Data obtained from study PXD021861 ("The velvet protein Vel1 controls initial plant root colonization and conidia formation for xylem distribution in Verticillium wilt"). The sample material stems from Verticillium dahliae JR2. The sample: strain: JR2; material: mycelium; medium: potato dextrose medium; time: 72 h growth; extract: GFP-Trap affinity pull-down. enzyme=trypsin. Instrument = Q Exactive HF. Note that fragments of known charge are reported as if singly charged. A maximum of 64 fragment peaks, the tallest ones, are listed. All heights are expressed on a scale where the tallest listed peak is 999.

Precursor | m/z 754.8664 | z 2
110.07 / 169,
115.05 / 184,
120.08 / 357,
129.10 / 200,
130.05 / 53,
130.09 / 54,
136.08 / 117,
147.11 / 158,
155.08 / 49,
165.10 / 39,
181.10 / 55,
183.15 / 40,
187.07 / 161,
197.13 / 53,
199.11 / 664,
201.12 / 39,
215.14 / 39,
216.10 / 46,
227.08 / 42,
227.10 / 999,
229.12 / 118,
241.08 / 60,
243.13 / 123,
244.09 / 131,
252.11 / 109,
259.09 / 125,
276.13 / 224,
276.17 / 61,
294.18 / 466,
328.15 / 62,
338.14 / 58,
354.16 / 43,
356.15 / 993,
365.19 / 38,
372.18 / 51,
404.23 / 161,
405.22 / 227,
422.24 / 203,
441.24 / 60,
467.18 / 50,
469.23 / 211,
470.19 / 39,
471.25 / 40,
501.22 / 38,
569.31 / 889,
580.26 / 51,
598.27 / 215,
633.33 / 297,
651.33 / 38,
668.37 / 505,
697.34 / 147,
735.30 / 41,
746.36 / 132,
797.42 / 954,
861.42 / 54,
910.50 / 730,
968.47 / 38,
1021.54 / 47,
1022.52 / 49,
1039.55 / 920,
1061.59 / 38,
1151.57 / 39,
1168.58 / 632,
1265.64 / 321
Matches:
- GGEPEEIEVFQFK (confident)
PTMs: none
Precursor mass error: -0.8 ppm
Share of listed intensity explained: 89%
Bond coverage: 11 of 12
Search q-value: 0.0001
Source protein: Isocitrate dehydrogenase [NADP] (BJF96_g7104, A0A2J8E5U6)
Residues: 218-230
Taxon: Verticillium dahliae
Precursor neutral mass: 1507.718 Da
Assignments: internal EP = 227.10; internal EPE = 356.15; y6 = 797.42; y8 = 1039.55; y4 = 569.31; y7 = 910.50; internal EP-CO = 199.11; y9 = 1168.58; y5 = 668.37; y2 = 294.18; imm F = 120.08; y10 = 1265.64; y10++ = 633.33; y3-NH3 = 405.22; internal FQ = 276.13; internal PEEI = 469.23; y3 = 422.24; y1-H2O = 129.10; b2 = 115.05; y3-H2O = 404.23; internal GE = 187.07; y1 = 147.11; internal PEEIEV = 697.34; prec-NH3++ = 746.36; b3 = 244.09; internal EE = 259.09; internal EI = 243.13; internal EV = 229.12; internal EE-H2O = 241.08; internal EPE-H2O = 338.14; y1-NH3 = 130.09; internal EEI = 372.18; y8-NH3 = 1022.52; y8-H2O = 1021.54; a3 = 216.10; internal EEI-H2O = 354.16; internal EIEV = 471.25; b5 = 470.19; y9-NH3 = 1151.57; internal EV-CO = 201.12; internal EI-CO = 215.14; internal EEIE = 501.22